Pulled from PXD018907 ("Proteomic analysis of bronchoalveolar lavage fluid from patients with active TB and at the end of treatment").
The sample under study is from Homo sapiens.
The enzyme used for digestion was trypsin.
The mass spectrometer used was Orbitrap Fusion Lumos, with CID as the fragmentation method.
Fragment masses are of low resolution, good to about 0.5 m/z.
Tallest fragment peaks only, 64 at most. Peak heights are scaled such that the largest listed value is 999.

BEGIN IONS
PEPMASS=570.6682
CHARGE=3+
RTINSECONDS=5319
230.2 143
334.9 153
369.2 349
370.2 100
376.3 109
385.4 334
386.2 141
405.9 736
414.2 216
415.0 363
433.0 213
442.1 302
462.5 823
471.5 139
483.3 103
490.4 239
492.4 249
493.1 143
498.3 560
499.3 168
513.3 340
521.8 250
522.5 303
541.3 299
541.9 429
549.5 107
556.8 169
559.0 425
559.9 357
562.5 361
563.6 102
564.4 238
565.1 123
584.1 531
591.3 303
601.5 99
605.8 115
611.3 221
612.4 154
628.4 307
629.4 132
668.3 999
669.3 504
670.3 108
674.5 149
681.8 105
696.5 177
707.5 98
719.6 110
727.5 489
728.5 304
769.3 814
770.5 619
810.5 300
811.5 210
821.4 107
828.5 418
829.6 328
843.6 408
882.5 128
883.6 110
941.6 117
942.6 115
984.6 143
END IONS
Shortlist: {"(tmt)-VLWVTLTGIEGHR": "99%"}
Formula: C76[13C]4H129N20[15N]O20; Calculated mass: 1708.9827 Da; Precursor mass error: +0.0 ppm; Matched intensity: 48%; Backbone bonds with an ion: 8 of 12; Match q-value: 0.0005; Protein: Hexokinase-3 (HK3, P52790); Position in protein: 105-117; Taxon: Homo sapiens; Neutral mass: 1708.983 Da
Ions assigned: 668.3 [y6] | 462.5 [b6-18^2] | 769.3 [y7] | 498.3 [y4] | 669.3 [y6 isotope] | 727.5 [b4] | 541.9 [y10^2] | 828.5 [b5] | 369.2 [y3] | 385.4 [y7^2] | 628.4 [b3] | 442.1 [y8^2] | 810.5 [b5-18] | 521.8 [b7^2] | 492.4 [y9^2] | 611.3 [y5] | 414.2 [a2] | 499.3 [y4 isotope] | 334.9 [y6^2] | 471.5 [b6^2] | 629.4 [b3 isotope] | 882.5 [y8] | 941.6 [b6] | 376.3 [y7-18^2] | 370.2 [y3 isotope]